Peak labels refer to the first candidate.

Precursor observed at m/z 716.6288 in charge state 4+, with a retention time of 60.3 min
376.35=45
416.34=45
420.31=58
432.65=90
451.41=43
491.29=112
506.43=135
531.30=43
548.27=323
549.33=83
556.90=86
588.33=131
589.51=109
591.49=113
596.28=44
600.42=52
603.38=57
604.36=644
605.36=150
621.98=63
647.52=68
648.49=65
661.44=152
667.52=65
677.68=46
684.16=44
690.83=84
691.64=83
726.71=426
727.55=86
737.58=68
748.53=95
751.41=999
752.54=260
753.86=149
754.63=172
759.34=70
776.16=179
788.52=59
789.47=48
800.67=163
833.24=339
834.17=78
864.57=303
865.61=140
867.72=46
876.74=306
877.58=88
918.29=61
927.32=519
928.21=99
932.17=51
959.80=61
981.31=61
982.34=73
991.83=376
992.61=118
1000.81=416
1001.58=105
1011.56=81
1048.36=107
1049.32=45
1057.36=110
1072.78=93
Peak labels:
| m/z | ion |
|---|---|
| 416.34 | y3 +QLR |
| 600.42 | y5 +AL |
| 737.58 | y6 +H |
| 647.52 | y11 2+ |
| 690.83 | y12 2+ +S |
| 726.71 | y13 2+ +A |
| 776.16 | y14 2+ +V |
| 833.24 | y15 2+ +N |
| 876.74 | y16 2+ +S |
| 927.32 | y17 2+ +T |
| 1000.81 | y18 2+ +M(ox) |
| 1057.36 | y19 2+ +I |
| 420.31 | b1 +(itraq8)-D |
| 491.29 | b2 +A |
| 604.36 | b3 +I |
| 751.41 | b4 +F |
| 864.57 | b5 +I |
| 1011.56 | b6 +M(ox) |
| 506.43 | b6 2+ |
| 605.36 | b3 isotope |
| 752.54 | b4 isotope |
Peptide call: (itraq8)-DAIFIM(ox)TSNVASDEIAQHALQLR - 0.99
Modifications: an iTRAQ 8-plex tag on the N-terminus and oxidation on M6; Molecular formula: C117[13C]7H203N34[15N]O40S; Calculated mass: 2862.4852 Da; Share of listed intensity explained: 56%; Bond coverage: 15 of 22; Stretches of unproven order: D13-Q17, A19-L20, Q21-R23

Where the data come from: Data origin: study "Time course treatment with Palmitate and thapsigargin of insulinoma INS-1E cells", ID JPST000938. The sample originates from Rattus rattus. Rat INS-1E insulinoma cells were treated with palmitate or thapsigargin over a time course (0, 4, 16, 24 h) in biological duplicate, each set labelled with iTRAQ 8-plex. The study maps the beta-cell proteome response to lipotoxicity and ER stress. The sample: material: INS-1E insulinoma cells; strain: INS-1E. Digestion enzyme: trypsin. How were the spectra acquired? On LTQ Orbitrap Velos, using CID. Expect fragment mass errors of up to 0.5 m/z.